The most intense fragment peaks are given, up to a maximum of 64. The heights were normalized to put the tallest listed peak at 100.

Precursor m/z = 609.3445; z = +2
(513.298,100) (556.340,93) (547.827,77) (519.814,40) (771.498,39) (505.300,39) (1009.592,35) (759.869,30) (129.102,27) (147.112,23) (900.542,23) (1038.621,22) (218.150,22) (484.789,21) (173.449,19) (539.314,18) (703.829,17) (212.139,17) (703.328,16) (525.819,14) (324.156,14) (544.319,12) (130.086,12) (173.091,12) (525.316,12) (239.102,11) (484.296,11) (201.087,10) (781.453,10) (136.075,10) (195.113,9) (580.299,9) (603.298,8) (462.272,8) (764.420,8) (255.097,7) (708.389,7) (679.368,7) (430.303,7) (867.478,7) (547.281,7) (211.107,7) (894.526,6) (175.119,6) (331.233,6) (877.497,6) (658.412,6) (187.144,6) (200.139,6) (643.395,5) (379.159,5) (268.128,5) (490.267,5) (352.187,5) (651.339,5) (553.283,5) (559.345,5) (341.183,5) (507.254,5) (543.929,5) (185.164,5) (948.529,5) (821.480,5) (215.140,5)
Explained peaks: 129.102 = y1-H2O; 130.086 = y1-NH3; 147.112 = y1; 200.139 = y2-H2O; 218.150 = y2; 331.233 = y3; 430.303 = y4; 559.345 = y5; 658.412 = y6; 771.498 = y7; 900.542 = y8
Potential peptides: {"(+42.01)-M(+15.99)KELVEVIAK": 0.90}
Molecular formula: C54H96N12O17S
Calculated mass: 1216.6737 Da
Mass error: +0.6 ppm
Share of listed intensity explained: 17%
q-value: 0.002
Precursor neutral mass: 1216.674 Da

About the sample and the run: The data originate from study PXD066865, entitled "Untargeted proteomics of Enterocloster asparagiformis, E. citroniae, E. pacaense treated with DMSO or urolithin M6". The sample: material: cell lysate; treatment: vehicle (DMSO); time: 4 h. Proteolysis was carried out with trypsin. The instrument in this experiment was Orbitrap Fusion.